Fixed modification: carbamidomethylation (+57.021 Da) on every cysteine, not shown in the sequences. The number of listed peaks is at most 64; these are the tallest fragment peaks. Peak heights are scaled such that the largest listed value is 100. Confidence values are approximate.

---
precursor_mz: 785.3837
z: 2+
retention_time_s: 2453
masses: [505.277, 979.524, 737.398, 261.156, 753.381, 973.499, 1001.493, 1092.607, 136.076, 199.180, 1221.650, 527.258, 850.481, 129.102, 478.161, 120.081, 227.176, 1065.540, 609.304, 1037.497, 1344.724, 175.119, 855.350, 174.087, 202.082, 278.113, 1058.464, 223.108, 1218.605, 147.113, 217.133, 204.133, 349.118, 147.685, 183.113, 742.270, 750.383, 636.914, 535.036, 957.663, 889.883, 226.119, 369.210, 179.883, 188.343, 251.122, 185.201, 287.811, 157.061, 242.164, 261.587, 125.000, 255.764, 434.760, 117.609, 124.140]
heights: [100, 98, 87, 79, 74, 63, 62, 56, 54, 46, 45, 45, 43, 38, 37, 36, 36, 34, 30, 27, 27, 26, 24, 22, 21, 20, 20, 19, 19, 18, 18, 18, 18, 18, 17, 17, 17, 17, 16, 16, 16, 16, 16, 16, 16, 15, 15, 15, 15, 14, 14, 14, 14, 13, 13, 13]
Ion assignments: 120.081 immonium F; 129.102 y1-H2O; 147.113 y1; 174.087 a2; 202.082 b2; 204.133 y2; 261.156 y3; 349.118 b3; 478.161 b4; 505.277 y5; 742.270 b6; 753.381 precursor-CH4SO^2+; 855.350 b7; 979.524 y9; 1001.493 b9-CH4SO; 1092.607 y10; 1221.650 y11
First choice: NSM(ox)EIEIPLPFGGK with a sodium ion in place of a proton (+21.982 Da); the site is not settled
Estimated probability: 0.90

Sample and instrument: Digest: trypsin. Spectrometer: Q Exactive.